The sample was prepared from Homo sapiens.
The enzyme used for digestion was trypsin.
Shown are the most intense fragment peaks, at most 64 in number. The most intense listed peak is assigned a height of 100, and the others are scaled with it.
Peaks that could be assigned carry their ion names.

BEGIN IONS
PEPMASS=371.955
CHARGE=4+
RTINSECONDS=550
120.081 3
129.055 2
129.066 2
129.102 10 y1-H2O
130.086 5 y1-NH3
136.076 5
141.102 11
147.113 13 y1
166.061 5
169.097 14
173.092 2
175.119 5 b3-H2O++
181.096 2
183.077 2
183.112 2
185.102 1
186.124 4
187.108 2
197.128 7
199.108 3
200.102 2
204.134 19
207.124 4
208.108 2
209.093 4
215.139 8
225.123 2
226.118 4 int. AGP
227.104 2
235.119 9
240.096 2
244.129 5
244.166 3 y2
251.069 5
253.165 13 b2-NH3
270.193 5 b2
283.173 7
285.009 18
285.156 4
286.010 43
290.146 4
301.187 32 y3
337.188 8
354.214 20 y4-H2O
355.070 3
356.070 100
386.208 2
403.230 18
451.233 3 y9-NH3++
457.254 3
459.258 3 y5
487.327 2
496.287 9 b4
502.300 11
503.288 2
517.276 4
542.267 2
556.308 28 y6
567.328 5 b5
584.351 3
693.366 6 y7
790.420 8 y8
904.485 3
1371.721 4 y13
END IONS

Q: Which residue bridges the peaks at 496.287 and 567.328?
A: The residue matching the gap of 71.041 is alanine (A), residue mass 71.037.

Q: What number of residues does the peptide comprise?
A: 14 amino acid residues.

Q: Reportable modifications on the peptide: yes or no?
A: No, none.

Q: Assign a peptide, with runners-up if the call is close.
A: LRPEAQPHPSAGPK [99%]

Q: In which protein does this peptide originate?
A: Tight junction protein 1 (TJP1, Q07157), residues 1171 to 1184.